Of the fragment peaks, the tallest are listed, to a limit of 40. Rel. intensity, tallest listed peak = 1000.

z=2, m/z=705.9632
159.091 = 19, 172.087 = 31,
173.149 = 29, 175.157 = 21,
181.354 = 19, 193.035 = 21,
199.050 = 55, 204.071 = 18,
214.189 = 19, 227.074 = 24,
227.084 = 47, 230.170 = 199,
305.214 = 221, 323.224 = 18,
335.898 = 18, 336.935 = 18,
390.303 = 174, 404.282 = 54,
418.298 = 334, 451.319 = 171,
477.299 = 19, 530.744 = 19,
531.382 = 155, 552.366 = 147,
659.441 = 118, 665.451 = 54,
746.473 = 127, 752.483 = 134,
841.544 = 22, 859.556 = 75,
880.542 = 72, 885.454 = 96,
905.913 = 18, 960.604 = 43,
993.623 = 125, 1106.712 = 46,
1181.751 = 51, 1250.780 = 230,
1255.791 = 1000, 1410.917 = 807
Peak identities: [(451.319, "y1"), (552.366, "y2"), (665.451, "y3"), (752.483, "y4"), (880.542, "y5"), (993.623, "y6"), (418.298, "b1"), (531.382, "b2"), (659.441, "b3"), (746.473, "b4"), (859.556, "b5"), (960.604, "b6"), (841.544, "b5-18"), (390.303, "a1"), (1410.917, "precursor"), (305.214, "intact tag")]
Candidate sequences: {"[TMTpro]-ILQSLTK[TMTpro]": "99%"}
Modifications: a TMTpro tag on the N-terminus and a TMTpro tag on K7
Formula: C52[13C]14H117N11[15N]4O17
Precursor mass error: +1.1 ppm
Backbone bonds with an ion: 6 of 6
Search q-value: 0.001
Measured neutral mass: 1409.912 Da
Order not shown by the fragments: none

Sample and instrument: Proteolysis was carried out with trypsin. Data acquired on Orbitrap Exploris 480. The peak lists were processed by MaxQuant, which moves fragments of known charge to their 1+ m/z.